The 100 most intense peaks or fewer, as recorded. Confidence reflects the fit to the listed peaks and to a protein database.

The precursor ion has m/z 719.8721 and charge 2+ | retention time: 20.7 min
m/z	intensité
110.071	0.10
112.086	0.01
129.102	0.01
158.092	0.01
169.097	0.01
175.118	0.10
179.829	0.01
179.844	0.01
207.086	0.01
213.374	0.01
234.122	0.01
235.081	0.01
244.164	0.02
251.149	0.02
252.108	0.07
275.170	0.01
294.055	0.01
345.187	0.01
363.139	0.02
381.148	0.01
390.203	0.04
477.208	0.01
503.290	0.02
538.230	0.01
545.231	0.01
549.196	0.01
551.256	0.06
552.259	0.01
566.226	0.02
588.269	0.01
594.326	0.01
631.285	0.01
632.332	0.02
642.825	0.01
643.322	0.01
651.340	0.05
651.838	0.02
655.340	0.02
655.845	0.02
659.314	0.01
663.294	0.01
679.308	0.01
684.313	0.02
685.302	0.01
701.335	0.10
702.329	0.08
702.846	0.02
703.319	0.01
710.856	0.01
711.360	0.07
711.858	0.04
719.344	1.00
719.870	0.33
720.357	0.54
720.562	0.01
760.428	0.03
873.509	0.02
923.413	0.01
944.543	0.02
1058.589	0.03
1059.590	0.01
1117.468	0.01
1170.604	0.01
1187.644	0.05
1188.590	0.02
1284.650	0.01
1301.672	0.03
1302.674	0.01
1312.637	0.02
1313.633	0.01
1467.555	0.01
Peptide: HNENALKEQLSR (prob. 99%)
PTMs: none | Formula: C59H99N21O21 | Share of listed intensity explained: 34% | Bond coverage: 9 of 11 | Measured neutral mass: 1437.730 Da | Residues the ladder does not order: Q9-S11
Fragment annotation: 175.118 y1+, 503.290 y4+, 632.332 y5+, 760.428 y6+, 873.509 y7+, 944.543 y8+, 1058.589 y9+, 1187.644 y10+, 594.326 y10++, 1301.672 y11+, 651.340 y11++, 252.108 b2+, 381.148 b3+, 566.226 b5+, 679.308 b6+, 158.092 y1-NH3+, 1170.604 y10-NH3+, 1284.650 y11-NH3+, 642.825 y11-NH3++, 235.081 b2-NH3+, 363.139 b3-H2O+, 549.196 b5-NH3+, 538.230 a5+, 710.856 prec-H2O++, 711.360 prec-NH3++, 719.870 prec++, 110.071 imm. H, 112.086 imm. R-NH3, 643.322 y11-NH3++ isotope, 651.838 y11++ isotope, 711.858 prec-NH3++ isotope, 1059.590 y9+ isotope, 1302.674 y11+ isotope

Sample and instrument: The sample comes from Maribacter sp. MAR_2009_72. Conditions of this sample: strain: MAR_2009_72 (DSM 29384); material: cells; medium: HaHa_100V with 0.3 g/L casamino acids; treatment: galactose; dose: 2 g/L; time: harvest at OD600 0.25. Digestion protease: trypsin. Spectra were recorded on Q Exactive HF using HCD fragmentation.